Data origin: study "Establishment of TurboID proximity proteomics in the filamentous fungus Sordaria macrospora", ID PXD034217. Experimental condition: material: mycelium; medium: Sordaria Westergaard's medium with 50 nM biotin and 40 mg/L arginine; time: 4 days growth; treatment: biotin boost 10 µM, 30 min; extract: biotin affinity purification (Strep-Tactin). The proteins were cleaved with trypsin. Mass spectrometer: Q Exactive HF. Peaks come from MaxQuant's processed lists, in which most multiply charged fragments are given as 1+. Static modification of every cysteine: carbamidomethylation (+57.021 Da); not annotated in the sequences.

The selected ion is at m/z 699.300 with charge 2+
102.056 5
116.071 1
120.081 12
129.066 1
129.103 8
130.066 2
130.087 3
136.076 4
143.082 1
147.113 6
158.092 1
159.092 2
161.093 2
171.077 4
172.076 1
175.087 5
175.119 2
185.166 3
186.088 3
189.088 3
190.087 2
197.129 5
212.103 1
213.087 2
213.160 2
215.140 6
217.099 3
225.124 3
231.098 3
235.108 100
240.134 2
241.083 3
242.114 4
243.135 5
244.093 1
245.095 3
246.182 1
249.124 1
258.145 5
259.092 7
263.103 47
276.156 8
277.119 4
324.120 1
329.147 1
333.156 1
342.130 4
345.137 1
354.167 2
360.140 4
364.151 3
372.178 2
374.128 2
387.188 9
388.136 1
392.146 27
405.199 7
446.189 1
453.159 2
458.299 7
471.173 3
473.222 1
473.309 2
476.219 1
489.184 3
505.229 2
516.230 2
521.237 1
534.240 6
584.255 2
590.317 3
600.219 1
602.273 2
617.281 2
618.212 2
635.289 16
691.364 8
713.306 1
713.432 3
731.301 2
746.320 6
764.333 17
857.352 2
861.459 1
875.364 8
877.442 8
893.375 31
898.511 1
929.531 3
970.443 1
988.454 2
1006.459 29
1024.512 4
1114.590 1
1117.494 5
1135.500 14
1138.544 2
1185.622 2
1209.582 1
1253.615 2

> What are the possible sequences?
DFELEETEEEK, probability 0.99

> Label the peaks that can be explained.
imm E (102.056); imm F (120.081); y1-18 (129.103); y1-17 (130.087); y1 (147.113); int. ET-18 (213.087); int. EL-28 (215.140); int. EL-18 (225.124); int. ET (231.098); a2 (235.108); int. EE-18 (241.083); int. EL (243.135); b2-18 (245.095); int. FE-28 (249.124); y2-18 (258.145); int. EE (259.092); b2 (263.103); y2 (276.156); int. FE (277.119); int. EET-18 (342.130); int. ELE-18 (354.167); int. EET (360.140); a3 (364.151); int. ELE (372.178); y3-18 (387.188); int. EEE (388.136); b3 (392.146); y3 (405.199); int. LEET (473.222); int. EETE (489.184); b4 (505.229); y4-18 (516.230); y4 (534.240); y5-18 (617.281); y5 (635.289); y6-18 (746.320); y6 (764.333); y7-18 (875.364); y7 (893.375); y8-18 (988.454); y8 (1006.459); y9-18 (1117.494); y9 (1135.500)

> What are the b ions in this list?
b2, b3 and b4.

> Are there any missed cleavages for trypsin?
None.

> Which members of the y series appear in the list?
y1, y2, y3, y4, y5, y6, y7, y8 and y9.

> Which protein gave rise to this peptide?
Histidine kinase/HSP90-like ATPase domain-containing protein (SMACR_04445, A0A8S8ZWW4), residues 526 to 536.